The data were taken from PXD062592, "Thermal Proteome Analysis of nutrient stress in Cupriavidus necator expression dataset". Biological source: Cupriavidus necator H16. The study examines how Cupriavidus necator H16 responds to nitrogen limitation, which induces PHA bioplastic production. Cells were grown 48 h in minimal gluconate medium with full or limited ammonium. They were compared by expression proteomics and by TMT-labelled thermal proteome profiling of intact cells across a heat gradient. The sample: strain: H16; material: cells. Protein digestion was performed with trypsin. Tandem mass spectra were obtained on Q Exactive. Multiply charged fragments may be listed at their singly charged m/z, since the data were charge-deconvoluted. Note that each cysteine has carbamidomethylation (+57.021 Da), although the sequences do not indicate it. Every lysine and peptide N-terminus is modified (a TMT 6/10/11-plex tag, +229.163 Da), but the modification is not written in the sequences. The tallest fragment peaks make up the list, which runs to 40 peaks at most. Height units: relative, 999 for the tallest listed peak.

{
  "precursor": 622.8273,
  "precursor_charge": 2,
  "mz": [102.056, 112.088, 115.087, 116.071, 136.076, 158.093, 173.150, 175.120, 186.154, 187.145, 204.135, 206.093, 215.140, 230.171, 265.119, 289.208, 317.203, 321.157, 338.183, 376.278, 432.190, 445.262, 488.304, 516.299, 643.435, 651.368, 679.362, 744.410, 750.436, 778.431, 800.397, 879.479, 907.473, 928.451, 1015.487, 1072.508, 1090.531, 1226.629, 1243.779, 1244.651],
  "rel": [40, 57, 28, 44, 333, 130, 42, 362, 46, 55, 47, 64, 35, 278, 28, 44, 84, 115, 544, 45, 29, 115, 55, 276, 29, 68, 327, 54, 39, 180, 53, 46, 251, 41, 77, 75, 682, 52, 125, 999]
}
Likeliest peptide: SQAYVEYR (confidence 99%)
Molecular formula: C53[13C]4H86N13[15N]O17 | Mass error: +0.0 ppm | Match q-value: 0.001 | Protein: Chaperone SurA (surA, Q0KEA9) | Protein positions: 479-486 | Taxon: Cupriavidus necator | Neutral mass: 1243.640 Da | Residues whose order the peaks leave open: none
Fragment matches: 102.056: imm. E | 112.088: imm. R-NH3 | 136.076: imm. Y | 158.093: y(1)-NH3 | 175.120: y(1) | 230.171: cleaved tag | 289.208: a(1) | 317.203: b(1) | 321.157: y(2)-NH3 | 338.183: y(2) | 445.262: b(2) | 488.304: a(3) | 516.299: b(3) | 651.368: a(4) | 679.362: b(4) | 750.436: a(5) | 778.431: b(5) | 800.397: y(6) | 879.479: a(6) | 907.473: b(6) | 928.451: y(7) | 1244.651: precursor